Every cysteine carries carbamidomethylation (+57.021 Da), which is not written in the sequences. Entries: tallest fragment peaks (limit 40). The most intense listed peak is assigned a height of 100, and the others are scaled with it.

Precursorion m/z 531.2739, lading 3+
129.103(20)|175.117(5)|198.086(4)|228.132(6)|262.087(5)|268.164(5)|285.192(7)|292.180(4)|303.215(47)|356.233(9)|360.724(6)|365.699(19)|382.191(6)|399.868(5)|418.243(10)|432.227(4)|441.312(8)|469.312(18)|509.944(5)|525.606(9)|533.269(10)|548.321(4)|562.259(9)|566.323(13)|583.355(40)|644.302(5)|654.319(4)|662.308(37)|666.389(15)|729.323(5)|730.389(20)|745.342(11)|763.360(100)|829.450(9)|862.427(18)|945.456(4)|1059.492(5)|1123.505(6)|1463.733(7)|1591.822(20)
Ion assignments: y1+ 175.117, internal-IN 228.132, internal-NM[Oxidation] 262.087, b3-NH3+ 268.164, b3+ 285.192, b6++ 292.180, y2+ 303.215, b4+ 356.233, b7++ 365.699, y3+ 418.243, b5+ 469.312, precursor-CH4SO+++ 509.944, precursor-NH3+++ 525.606, y4+ 533.269, y9++ 562.259, b6-NH3+ 566.323, b6+ 583.355, y5-H2O+ 644.302, y11++ 654.319, y5+ 662.308, b7-CH4SO+ 666.389, b7+ 730.389, y6-H2O+ 745.342, y6+ 763.360, b8+ 829.450, y7+ 862.427, y9+ 1123.505, y13+ 1463.733
Peptide matches:
* KGVAINM[Oxidation]VTEDDKR (very strong, 99%)
Modifications: oxidation on M7 | Monoisotopic mass: 1590.8036 Da | Mass error: -2.3 ppm | Share of listed intensity explained: 83% | Cleavages seen: 12 of 13 | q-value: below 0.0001 | Neutral mass: 1590.800 Da | Stretches of unproven order: G2-V3

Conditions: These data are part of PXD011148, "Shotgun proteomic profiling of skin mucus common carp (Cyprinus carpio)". The analysed material came from Cyprinus carpio. The enzyme used for digestion was trypsin. Data were collected on TripleTOF 5600.